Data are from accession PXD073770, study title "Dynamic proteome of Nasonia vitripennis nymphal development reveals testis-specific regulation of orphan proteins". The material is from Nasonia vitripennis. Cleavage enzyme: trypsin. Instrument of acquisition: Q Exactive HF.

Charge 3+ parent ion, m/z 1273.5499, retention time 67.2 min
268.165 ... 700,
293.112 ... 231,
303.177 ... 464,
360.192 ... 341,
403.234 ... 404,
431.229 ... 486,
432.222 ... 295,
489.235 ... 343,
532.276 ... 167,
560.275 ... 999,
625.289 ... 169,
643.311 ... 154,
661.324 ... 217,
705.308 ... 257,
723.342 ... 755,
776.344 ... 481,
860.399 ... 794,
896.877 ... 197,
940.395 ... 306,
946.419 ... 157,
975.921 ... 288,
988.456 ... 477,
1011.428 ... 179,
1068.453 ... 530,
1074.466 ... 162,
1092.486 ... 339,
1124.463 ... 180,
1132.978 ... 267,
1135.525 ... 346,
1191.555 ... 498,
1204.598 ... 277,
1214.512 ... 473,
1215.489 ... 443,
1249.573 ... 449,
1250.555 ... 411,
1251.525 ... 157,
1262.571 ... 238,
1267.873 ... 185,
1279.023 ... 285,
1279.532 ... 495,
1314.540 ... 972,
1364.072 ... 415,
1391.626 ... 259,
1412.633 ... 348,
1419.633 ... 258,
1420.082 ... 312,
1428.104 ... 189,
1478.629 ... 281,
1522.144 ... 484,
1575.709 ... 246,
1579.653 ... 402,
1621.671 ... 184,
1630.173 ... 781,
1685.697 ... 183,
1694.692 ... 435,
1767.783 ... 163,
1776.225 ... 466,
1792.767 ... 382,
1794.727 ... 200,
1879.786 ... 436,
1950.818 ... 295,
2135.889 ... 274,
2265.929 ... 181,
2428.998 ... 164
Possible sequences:
1. APVYETDSTQVAEYEGGAASGC(+57.02)YYNFQHYQEGAR	0.99
Chemical formula: C166H232N44O59S
Precursor mass error: +1.4 ppm
Intensity explained: 89%
Species: Nasonia vitripennis
Neutral mass: 3817.628 Da
Order not fixed by the main ion series: A1-V3, G21-C22, G32-R34
Marked peaks: 268.165 is b(3) | 293.112 is int(YE) | 303.177 is y(3) | 360.192 is int(PVY) | 403.234 is a(4) | 431.229 is b(4) | 432.222 is y(4) | 489.235 is int(PVYE) | 532.276 is a(5) | 560.275 is b(5) | 625.289 is y(10) 2+ | 643.311 is b(6)-H2O | 661.324 is b(6) | 705.308 is int(PVYETD) | 723.342 is y(6) | 776.344 is b(7) | 860.399 is y(7) | 896.877 is y(14) 2+ | 940.395 is y(15) 2+ | 946.419 is b(9)-H2O | 975.921 is y(16) 2+ | 988.456 is y(8) | 1011.428 is y(17) 2+ | 1068.453 is y(19) 2+ | 1074.466 is b(10)-H2O | 1092.486 is b(10) | 1124.463 is y(20)-NH3 2+ | 1132.978 is y(20) 2+ | 1135.525 is y(9) | 1191.555 is b(11) | 1214.512 is y(21) 2+ | 1249.573 is y(10) | 1262.571 is b(12) | 1267.873 is prec-NH3 3+ | 1279.023 is y(22) 2+ | 1279.532 is y(22) 2+ isotope | 1314.540 is y(23) 2+ | 1364.072 is y(24) 2+ | 1391.626 is b(13) | 1412.633 is y(11) | 1428.104 is y(25) 2+ | 1478.629 is y(26) 2+ | 1522.144 is y(27) 2+ | 1575.709 is y(12) | 1579.653 is y(28) 2+ | 1621.671 is b(29)-NH3 2+ | 1630.173 is b(29) 2+ | 1685.697 is b(30)-NH3 2+ | 1694.692 is y(30) 2+ | 1776.225 is y(31) 2+ | 1792.767 is y(14) | 1879.786 is y(15) | 1950.818 is y(16) | 2135.889 is y(19)